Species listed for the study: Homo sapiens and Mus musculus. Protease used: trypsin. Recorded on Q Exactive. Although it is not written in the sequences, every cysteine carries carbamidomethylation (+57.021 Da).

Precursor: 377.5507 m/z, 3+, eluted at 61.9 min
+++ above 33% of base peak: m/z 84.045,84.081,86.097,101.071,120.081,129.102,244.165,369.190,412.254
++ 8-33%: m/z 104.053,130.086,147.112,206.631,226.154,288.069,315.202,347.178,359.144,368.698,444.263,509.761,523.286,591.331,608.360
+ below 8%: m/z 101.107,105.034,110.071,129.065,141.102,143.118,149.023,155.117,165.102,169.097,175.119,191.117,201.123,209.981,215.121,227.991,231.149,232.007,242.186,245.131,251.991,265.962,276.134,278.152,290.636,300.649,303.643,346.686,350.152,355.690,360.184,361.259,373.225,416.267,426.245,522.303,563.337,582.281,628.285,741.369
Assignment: KLMAFQPAPK
P(correct): 0.99
PTMs: none; Molecular formula: C53H87N13O12S; Calculated mass: 1129.6318 Da; Share of listed intensity explained: 72%; Cleavages seen: 8 of 9; Measured neutral mass: 1129.630 Da; Order not fixed by the main ion series: K1-L2
Annotated peaks: y1 147.112; y2 244.165; y3 315.202; y4 412.254; y4^2+ 206.631; b2 242.186; b3 373.225; b4 444.263; b5 591.331; y1-H2O 129.102; y1-NH3 130.086; y2-H2O 226.154; y5-NH3 523.286; a1 101.107; a4 416.267; a5 563.337; PA-CO internal 141.102; PA internal 169.097; LM internal 245.131; FQ internal 276.134; MAF internal 350.152; Q-NH3 immonium 84.045; K-NH3 immonium 84.081; L/I immonium 86.097; Q immonium 101.071; M immonium 104.053; F immonium 120.081